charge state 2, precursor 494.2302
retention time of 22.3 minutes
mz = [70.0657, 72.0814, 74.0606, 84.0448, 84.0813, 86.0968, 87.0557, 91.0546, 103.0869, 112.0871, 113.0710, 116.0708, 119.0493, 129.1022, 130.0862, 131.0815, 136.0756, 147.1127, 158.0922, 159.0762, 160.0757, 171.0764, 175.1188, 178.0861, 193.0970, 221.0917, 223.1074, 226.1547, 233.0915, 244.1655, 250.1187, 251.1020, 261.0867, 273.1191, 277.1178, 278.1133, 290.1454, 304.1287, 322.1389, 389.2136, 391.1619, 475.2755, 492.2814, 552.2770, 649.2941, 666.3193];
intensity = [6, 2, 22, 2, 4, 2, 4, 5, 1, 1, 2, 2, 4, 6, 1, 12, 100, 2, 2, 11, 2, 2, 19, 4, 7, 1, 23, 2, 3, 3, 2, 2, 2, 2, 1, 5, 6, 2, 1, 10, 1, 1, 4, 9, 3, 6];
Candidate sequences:
#1 TGYNYVDR - 99%
Modifications: none | Elemental formula: C43H62N12O15 | Error: +0.1 ppm | Share of listed intensity explained: 72% | Bond coverage: 6 of 7 | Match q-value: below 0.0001 | Protein: Cell wall-associated protease (wprA, A0A0B6AKP5) | Organism: Priestia megaterium | Observed mass: 986.446 Da
Fragment matches: 72.0814 -> immonium V, 74.0606 -> a(1), 87.0557 -> immonium N, 112.0871 -> immonium R-NH3, 131.0815 -> a(2), 136.0756 -> immonium Y, 158.0922 -> y(1)-NH3, 159.0762 -> b(2), 175.1188 -> y(1), 193.0970 -> int. GY-CO, 221.0917 -> int. GY, 250.1187 -> int. YN-CO, 273.1191 -> y(2)-NH3, 278.1133 -> int. YN, 290.1454 -> y(2), 304.1287 -> b(3)-H2O, 322.1389 -> b(3), 389.2136 -> y(3), 552.2770 -> y(4), 649.2941 -> y(5)-NH3, 666.3193 -> y(5)

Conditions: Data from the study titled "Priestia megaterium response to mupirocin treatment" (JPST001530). The sample originates from Priestia megaterium NBRC 15308 = ATCC 14581. Enzyme used for proteolysis: trypsin. MS instrument: Q Exactive.